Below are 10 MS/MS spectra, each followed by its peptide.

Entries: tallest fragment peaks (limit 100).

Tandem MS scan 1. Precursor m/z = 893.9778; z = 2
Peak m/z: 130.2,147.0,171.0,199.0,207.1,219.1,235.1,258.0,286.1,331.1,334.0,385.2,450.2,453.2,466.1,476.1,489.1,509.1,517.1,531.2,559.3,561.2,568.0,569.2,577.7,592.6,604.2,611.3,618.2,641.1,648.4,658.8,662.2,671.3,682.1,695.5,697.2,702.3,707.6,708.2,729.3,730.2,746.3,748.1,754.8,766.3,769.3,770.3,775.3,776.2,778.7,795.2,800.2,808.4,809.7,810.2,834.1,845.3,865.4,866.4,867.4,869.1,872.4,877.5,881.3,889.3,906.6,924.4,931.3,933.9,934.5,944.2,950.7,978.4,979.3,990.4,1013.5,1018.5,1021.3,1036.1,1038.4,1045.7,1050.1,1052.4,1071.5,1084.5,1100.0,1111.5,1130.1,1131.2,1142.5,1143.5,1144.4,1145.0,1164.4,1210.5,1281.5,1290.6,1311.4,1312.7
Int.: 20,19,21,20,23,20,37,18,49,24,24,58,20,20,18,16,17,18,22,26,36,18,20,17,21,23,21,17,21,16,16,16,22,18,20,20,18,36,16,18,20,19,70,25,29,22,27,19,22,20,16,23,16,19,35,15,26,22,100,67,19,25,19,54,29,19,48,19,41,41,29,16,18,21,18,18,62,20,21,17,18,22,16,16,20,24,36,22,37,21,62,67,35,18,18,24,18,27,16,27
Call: IGAPHTVVFGGFSADALK (confidence 99%)
Protein match: Acetyl-coenzyme A synthetase (acsA, Q112I3); Organism: Trichodesmium erythraeum
Matched peaks:
y9 865.4
y9 M+1 866.4
b6-18 559.3
y12 1210.5
y3 331.1
y5 517.1
y11 1111.5
b8 775.3
y6 604.2
b2 171.0
b11-18 1018.5
y1 147.0
y8 808.4
b5 476.1
a7 648.4

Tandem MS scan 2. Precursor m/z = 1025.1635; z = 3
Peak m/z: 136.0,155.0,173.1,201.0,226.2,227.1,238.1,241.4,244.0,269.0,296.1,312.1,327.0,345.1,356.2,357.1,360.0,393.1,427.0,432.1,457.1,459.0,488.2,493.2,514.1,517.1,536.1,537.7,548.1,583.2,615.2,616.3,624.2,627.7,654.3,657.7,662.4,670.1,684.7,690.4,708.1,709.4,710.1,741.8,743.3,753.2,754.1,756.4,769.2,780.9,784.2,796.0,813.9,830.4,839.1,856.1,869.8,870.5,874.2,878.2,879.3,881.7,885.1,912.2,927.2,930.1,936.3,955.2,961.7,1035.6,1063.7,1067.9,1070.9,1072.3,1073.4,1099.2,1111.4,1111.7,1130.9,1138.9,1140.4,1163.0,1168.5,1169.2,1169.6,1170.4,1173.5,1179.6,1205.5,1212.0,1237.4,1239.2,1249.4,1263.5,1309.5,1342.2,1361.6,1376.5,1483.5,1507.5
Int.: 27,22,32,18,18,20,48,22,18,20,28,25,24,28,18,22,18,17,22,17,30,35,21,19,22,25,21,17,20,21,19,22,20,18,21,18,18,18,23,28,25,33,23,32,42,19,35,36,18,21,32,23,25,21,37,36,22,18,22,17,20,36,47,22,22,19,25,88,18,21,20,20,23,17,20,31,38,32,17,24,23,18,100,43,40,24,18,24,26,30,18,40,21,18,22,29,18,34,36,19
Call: SISGLPEFNESTSIESGGLPQSIQEHSSR (confidence 90%)
Protein match: Heat shock protein DnaJ-like (Tery_5067, Q10UV3); Organism: Trichodesmium erythraeum
Matched peaks:
y10 1168.5
y6 743.3
y7 856.1
y14^2 741.8
a2 173.1
b4 345.1
b4-18 327.0
y5 615.2
y2-18 or y4^2 244.0
y11-18 1263.5
b2 201.0

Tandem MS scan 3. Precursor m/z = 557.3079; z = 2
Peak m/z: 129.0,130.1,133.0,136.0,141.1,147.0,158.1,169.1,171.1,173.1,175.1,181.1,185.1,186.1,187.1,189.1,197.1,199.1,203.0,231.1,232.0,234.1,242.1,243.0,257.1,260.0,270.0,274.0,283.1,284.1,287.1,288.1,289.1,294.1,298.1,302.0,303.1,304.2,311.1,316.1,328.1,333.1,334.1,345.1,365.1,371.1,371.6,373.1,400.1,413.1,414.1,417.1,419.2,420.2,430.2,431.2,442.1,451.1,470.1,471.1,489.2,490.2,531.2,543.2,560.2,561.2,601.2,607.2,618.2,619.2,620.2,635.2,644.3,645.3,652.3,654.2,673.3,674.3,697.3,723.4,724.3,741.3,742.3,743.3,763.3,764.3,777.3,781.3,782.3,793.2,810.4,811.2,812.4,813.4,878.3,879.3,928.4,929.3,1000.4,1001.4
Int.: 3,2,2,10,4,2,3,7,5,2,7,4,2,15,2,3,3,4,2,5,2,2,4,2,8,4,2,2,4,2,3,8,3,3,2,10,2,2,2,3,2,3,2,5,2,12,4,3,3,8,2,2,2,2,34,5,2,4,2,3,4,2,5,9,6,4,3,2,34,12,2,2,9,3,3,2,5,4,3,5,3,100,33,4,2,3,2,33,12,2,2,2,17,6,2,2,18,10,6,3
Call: LGMAPTIPSAR (confidence 99%)
Protein match: Small ribosomal subunit protein uS4 (rpsD, Q119M5); Organism: Trichodesmium erythraeum
Matched peaks:
y7 741.3
y4 430.2
y7 M+1 742.3
b8 781.3
y8 812.4
y7^2 371.1
b8 M+1 782.3
b3 302.0
y5 543.2
y6 644.3
y4-17 413.1
y1 175.1
y10 1000.4
y8 M+1 813.4
y4 M+1 431.2
y7-18 723.4
b2 171.1
a4 345.1
b4 373.1
y6 M+1 645.3
y3 333.1
y3-17 316.1
y10 M+1 1001.4
a3 274.0
b8-18 763.3
b5 470.1
y4-17 M+1 414.1

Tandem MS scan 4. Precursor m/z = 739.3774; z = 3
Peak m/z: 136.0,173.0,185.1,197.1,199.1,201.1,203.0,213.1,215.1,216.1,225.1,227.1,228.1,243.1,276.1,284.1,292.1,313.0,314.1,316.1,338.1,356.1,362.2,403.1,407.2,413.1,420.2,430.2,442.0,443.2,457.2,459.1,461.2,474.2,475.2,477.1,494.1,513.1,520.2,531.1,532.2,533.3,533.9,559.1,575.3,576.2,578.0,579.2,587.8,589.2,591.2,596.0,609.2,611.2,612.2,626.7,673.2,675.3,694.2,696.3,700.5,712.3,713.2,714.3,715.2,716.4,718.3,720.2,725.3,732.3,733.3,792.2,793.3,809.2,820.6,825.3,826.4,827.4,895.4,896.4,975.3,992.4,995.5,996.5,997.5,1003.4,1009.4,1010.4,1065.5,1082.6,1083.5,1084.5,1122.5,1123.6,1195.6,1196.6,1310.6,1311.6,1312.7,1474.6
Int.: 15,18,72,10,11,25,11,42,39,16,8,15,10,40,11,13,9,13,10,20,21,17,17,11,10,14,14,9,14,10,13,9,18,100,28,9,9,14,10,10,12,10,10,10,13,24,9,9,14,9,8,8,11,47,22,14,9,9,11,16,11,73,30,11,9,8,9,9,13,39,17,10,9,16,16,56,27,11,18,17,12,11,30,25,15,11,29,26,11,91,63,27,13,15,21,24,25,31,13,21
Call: VIAEDSQYDISGIITHPTTR (confidence 99%)
Protein match: Peptidase S9, prolyl oligopeptidase active site region (Tery_2052, Q113N1); Organism: Trichodesmium erythraeum
Matched peaks:
y4 474.2
y10 1082.6
y6 712.3
a2 185.1
y10 M+1 1083.5
y7 825.3
y5 611.2
b2 213.1
y9 995.5
y6 M+1 713.2
y4 M+1 475.2
y7 M+1 826.4
y12 1310.6
y5 M+1 612.2
y11 1195.6
b13^2 696.3
imm. Y 136.0
b4 413.1
y4-17 457.2
b3 284.1
b9-18 1003.4
y2 276.1

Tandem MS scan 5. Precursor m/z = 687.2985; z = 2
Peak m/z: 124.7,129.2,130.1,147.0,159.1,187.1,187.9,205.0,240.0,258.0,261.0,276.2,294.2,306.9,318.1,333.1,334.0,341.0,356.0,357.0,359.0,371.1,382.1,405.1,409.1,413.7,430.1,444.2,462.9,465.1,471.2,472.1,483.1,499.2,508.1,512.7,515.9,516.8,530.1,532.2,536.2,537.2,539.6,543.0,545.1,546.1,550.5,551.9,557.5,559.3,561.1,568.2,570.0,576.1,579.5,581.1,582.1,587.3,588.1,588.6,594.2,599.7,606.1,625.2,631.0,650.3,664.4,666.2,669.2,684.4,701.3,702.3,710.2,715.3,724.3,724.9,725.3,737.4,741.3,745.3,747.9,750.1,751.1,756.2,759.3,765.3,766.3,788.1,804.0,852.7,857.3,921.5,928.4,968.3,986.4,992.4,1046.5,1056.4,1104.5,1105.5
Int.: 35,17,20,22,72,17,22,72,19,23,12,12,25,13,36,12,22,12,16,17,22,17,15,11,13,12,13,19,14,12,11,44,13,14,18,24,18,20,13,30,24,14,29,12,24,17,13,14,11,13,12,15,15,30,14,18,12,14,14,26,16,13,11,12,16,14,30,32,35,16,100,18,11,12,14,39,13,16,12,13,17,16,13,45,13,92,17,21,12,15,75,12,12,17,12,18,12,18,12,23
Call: GM[Oxidation]LAGYPC[Carbamidomethyl]VDM[Oxidation]K (confidence 99%)
Protein match: Elongation factor G 2 (fusA2, Q10W80); Organism: Trichodesmium erythraeum
Matched peaks:
y6 765.3
b2 205.0
b3 318.1
y2 294.2
y1 147.0
y1-17 130.1
y9 1056.4
y4 508.1
y6 M+1 766.3
b4-18 371.1
b2-18 187.1
y3 409.1
y7 928.4
y2-18 276.2

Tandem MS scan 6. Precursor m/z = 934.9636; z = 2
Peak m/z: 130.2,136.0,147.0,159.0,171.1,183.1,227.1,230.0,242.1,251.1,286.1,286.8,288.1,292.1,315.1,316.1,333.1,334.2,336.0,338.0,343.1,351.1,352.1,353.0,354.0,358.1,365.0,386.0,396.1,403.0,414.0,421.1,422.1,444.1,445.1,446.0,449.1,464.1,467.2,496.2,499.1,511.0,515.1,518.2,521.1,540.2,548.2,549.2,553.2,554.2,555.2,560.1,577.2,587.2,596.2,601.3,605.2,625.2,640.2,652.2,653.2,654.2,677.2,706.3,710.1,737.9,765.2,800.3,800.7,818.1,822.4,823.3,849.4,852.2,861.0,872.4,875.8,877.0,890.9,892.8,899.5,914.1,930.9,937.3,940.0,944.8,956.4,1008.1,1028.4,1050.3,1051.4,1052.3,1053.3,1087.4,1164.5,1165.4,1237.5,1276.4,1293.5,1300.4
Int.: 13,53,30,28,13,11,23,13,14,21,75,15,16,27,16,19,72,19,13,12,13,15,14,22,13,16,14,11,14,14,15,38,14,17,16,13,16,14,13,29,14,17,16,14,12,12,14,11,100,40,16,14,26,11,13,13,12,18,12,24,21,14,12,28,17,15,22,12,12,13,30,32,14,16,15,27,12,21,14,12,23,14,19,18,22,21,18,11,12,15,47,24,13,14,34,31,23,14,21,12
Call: LGDYQQLNDGLVGYWK (confidence 99%)
Protein match: Uncharacterized protein (Tery_1093, Q116W5); Organism: Trichodesmium erythraeum
Matched peaks:
y4 553.2
b3 286.1
y2 333.1
imm. Y 136.0
y9 1051.4
y4 M+1 554.2
a4 421.1
y10 1164.5
y10 M+1 1165.4
y1 147.0
y7 822.4
y3 496.2
imm. W 159.0
b5 577.2
y9 M+1 1052.3
y5 652.2
y6 765.2
y2-17 316.1
y8 937.3
b4 449.1
y2-18 315.1
b10-17 1087.4
b5-17 560.1
b2 171.1
a6 677.2
b7-18 800.3

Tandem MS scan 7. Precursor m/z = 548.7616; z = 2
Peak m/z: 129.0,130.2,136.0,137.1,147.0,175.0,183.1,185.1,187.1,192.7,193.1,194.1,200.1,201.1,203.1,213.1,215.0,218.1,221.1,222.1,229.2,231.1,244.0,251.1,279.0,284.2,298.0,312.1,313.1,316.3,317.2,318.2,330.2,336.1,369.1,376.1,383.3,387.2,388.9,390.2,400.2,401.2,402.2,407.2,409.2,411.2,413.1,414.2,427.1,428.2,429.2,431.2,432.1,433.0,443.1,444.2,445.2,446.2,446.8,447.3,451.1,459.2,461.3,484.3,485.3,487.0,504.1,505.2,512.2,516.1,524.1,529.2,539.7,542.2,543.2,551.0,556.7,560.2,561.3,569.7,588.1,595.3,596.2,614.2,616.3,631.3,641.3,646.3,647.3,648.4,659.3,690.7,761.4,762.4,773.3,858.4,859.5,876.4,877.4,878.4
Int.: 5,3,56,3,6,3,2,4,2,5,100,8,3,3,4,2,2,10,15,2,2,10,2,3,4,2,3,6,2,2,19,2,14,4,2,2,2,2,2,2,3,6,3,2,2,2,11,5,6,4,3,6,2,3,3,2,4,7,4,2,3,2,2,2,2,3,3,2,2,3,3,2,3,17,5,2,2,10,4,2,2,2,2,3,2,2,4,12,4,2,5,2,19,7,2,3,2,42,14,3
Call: GYDDVTEVAK (confidence 99%)
Protein match: FeS assembly ATPase SufC (Tery_4356, Q10WM6); Organism: Trichodesmium erythraeum
Matched peaks:
a2 193.1
imm. Y 136.0
y8 876.4
y7 761.4
y3 317.2
b2 221.1
y8 M+1 877.4
y6 646.3
y2 218.1
y4 446.2
y1 147.0
b3 336.1
y6 M+1 647.3
b2-18 203.1
y2-18 200.1
b4 451.1
y8-18 858.4
y5-18 529.2

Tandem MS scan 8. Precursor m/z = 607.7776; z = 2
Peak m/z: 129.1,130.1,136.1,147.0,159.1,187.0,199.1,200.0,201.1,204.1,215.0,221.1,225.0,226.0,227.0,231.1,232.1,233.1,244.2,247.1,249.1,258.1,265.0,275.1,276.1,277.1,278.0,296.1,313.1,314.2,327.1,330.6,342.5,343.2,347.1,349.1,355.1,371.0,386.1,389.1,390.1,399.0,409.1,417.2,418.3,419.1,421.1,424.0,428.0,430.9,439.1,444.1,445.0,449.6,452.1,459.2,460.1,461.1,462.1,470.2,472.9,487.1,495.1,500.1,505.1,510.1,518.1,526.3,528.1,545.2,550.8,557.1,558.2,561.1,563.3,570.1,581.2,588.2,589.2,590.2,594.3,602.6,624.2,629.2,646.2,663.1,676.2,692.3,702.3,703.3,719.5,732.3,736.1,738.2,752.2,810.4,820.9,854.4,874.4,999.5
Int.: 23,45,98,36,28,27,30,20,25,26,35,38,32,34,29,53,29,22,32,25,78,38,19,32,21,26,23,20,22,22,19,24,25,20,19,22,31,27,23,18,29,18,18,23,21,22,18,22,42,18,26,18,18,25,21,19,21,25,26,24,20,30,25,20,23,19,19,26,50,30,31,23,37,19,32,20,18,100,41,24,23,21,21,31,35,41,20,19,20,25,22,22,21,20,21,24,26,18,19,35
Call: EFEYNAWQK (confidence 90%)
Protein match: Methyltransferase type 11 (Tery_1067, Q116Y8); Organism: Trichodesmium erythraeum
Matched peaks:
imm. Y 136.1
a2 249.1
y1 147.0
y5 646.2
y2 275.1
imm. W 159.1
b2 277.1
y3 461.1
b6-18 736.1

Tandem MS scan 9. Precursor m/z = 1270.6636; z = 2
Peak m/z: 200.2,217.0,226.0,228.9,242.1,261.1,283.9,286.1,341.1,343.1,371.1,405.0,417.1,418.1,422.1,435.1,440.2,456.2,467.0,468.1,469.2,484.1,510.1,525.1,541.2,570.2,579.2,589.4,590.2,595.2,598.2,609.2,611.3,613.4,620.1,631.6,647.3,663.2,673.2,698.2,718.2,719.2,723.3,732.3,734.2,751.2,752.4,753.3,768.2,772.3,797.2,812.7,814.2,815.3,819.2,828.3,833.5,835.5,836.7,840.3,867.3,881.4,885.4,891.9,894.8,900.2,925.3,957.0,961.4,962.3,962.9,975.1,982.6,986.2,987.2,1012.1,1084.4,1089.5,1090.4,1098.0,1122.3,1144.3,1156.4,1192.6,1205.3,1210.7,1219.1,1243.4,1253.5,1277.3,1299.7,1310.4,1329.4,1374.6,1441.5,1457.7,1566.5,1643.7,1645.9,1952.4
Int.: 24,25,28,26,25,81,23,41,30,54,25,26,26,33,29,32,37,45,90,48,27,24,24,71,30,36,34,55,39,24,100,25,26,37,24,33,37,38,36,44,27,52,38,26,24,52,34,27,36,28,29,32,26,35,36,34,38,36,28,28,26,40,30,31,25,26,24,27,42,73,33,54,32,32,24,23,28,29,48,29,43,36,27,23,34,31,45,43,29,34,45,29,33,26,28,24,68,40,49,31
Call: IINGNTDGLVDINLEQLENTINK (confidence 90%)
Protein match: RNAse R (Tery_1511, Q115M8); Organism: Trichodesmium erythraeum
Matched peaks:
y2 261.1
y5 589.4
b9-17 881.4
b6 613.4
b3 341.1
y13^2 772.3
y6 718.2
b6-18 595.2

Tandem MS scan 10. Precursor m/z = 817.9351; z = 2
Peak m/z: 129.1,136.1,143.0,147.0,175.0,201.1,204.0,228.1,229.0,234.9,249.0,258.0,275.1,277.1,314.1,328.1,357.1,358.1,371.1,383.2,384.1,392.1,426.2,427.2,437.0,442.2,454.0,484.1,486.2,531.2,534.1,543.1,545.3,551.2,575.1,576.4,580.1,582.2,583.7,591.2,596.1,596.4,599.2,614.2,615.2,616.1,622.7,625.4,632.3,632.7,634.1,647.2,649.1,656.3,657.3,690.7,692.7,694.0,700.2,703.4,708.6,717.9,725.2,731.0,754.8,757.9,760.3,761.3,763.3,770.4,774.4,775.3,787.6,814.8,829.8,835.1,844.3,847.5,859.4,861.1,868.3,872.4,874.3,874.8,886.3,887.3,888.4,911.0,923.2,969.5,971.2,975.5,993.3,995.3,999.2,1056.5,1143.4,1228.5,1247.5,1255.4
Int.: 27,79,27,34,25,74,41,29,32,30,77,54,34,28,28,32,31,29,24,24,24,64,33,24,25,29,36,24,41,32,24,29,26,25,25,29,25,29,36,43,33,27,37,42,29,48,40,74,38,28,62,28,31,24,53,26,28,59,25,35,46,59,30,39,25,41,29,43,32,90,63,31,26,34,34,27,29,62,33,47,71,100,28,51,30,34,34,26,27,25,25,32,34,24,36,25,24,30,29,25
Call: YIDLEQIKEDIQK (confidence 98%)
Protein match: NYN domain-containing protein (Tery_1805, Q114L2); Organism: Trichodesmium erythraeum
Matched peaks:
a2 249.0
b3 392.1
y10^2 622.7
y5 632.3
y2 275.1
y1 147.0
y6 760.3
b10 1247.5
b2 277.1
y1-18 129.1

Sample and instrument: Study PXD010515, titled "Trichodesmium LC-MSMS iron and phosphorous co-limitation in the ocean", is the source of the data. The specimen is from Trichodesmium erythraeum IMS101. Proteins extracted, embedded in polyacrylamide tube gel, reduced, alkylated, trypsin digested, peptides extracted; label-free LC-MS/MS on Orbitrap Fusion. Recorded for this sample: strain: IMS101. Protein digestion was performed with trypsin. MS instrument: Orbitrap Fusion. Fragments were measured at unit resolution, so match them within 0.5 m/z.